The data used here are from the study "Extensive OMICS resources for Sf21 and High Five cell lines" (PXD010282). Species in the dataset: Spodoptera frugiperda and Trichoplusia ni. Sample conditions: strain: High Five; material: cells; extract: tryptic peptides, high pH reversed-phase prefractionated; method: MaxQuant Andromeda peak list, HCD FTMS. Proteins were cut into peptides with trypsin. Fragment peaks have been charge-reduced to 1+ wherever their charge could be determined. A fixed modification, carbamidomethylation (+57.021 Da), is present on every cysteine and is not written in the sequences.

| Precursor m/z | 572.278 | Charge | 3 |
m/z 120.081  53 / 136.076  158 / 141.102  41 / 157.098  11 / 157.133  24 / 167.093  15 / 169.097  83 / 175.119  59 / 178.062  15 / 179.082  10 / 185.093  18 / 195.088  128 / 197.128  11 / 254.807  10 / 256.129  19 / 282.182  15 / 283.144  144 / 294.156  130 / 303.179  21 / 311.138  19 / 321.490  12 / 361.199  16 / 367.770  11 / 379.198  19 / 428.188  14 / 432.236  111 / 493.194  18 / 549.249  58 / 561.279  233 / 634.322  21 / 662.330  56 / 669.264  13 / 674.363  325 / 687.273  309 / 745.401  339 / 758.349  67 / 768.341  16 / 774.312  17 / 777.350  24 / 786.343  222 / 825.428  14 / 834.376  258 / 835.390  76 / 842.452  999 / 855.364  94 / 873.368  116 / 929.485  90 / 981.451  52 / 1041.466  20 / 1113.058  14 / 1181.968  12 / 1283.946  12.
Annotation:
- 175.119: y1 +R
- 361.199: y2 +W
- 432.236: y3 +A
- 561.279: y4 +E
- 674.363: y5 +L
- 745.401: y6 +A
- 842.452: y7 +P
- 929.485: y8 +S
- 195.088: b2 +GH
- 294.156: b3 +V
- 687.273: b6 +YDD
- 786.343: b7 +V
- 873.368: b8 +S
- 1041.466: b10 +PA
- 825.428: y7-NH3
- 669.264: b6-H2O
- 855.364: b8-H2O
- 428.188: b8-H2O++
- 167.093: a2
- 758.349: a7
- 141.102: internal PA-CO
- 157.098: internal SP-CO
- 169.097: internal PA
- 185.093: internal SP
- 256.129: internal SPA
- 282.182: internal PAL
- 493.194: internal VYDD
- 136.076: immonium Y
Proposed peptide: GHVYDDVSPALEAWR (0.99)
Chemical formula: C77H111N21O24
Theoretical neutral mass: 1713.8111 Da
Share of listed intensity explained: 79%
Bond coverage: 11 of 14
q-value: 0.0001
Species: Trichoplusia ni
Order not fixed by the main ion series: G1-H2, Y4-D6